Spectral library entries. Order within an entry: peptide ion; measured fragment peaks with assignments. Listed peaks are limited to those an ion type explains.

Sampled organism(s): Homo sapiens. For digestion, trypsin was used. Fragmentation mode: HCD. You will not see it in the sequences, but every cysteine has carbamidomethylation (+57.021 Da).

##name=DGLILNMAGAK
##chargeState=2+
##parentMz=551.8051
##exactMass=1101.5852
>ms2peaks
mz[704.381]=100 [y(7)];
mz[286.142]=69 [b(3)];
mz[817.466]=59 [y(8)];
mz[591.297]=41 [y(6)];
mz[258.147]=24 [a(3)];
mz[275.173]=17 [y(3)];
mz[346.211]=16 [y(4)];
mz[477.252]=11 [y(5)];
mz[173.057]=11 [b(2)];
mz[199.182]=9 [LI-CO internal];
mz[399.228]=8 [b(4)];
mz[228.136]=6 [LN internal];
mz[147.114]=6 [y(1)];
mz[227.177]=5 [LI internal];
mz[359.178]=5 [LNM internal];
mz[574.266]=4 [y(6)-NH3];
mz[341.219]=4 [ILN internal];
mz[371.231]=4 [a(4)];
mz[129.103]=4 [y(1)-H2O];
mz[430.216]=4 [LNMA internal];
mz[246.094]=3 [NM internal];
mz[218.151]=3 [y(2)];
mz[317.130]=3 [NMA internal];
mz[687.358]=3 [y(7)-NH3];
mz[130.087]=2 [y(1)-NH3];
mz[374.151]=2 [NMAG internal];
mz[145.062]=2 [a(2)];
mz[930.551]=2 [y(9)]
Reliability: 99%

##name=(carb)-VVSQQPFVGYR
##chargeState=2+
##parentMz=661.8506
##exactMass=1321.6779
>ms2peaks
mz[738.394]=100 [y(6)];
mz[143.082]=54 [b(1)];
mz[1081.545]=43 [y(9)];
mz[115.087]=36 [a(1)];
mz[242.149]=33 [b(2)];
mz[866.455]=29 [y(7)];
mz[175.119]=27 [y(1)];
mz[395.203]=22 [y(3)];
mz[101.071]=17 [Q immonium];
mz[136.075]=17 [Y immonium];
mz[120.081]=17 [F immonium];
mz[849.428]=14 [y(7)-NH3];
mz[1180.608]=13 [y(10)]
Reliability: 90%